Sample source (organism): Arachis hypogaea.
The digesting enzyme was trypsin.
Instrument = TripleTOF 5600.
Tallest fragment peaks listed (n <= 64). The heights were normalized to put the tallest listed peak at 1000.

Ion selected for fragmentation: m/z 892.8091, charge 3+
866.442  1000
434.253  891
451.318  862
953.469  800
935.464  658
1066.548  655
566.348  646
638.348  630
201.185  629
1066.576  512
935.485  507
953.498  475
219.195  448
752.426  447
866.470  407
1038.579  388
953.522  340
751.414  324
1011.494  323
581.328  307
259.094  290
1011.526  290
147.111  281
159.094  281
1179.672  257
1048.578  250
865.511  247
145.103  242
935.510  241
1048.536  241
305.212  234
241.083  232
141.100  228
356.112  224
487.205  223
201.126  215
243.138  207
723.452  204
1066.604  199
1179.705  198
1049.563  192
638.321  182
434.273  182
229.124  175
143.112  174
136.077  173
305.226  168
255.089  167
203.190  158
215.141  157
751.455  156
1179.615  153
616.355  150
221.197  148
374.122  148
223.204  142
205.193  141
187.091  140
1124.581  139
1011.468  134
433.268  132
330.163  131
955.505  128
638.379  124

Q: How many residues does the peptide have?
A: 18 residues in total.

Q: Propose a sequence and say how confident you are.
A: (+304.21)-EFGIDSLIEEDLGSDWDK(+304.21) 0.99

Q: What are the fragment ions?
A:
y1	451.318
y2	566.348
y3	752.426
y6	1011.494
y7	1124.581
y16^2	1048.536
b1	434.253
b2	581.328
b3	638.348
b5	866.442
b6	953.498
b7	1066.576
b8	1179.672
b6-H2O	935.485
b7-H2O	1048.578
a7	1038.579
internal EED-H2O	356.112
internal EED	374.122
internal IEED	487.205
W immonium	159.094
tag ion	305.212

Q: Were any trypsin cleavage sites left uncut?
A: No, none.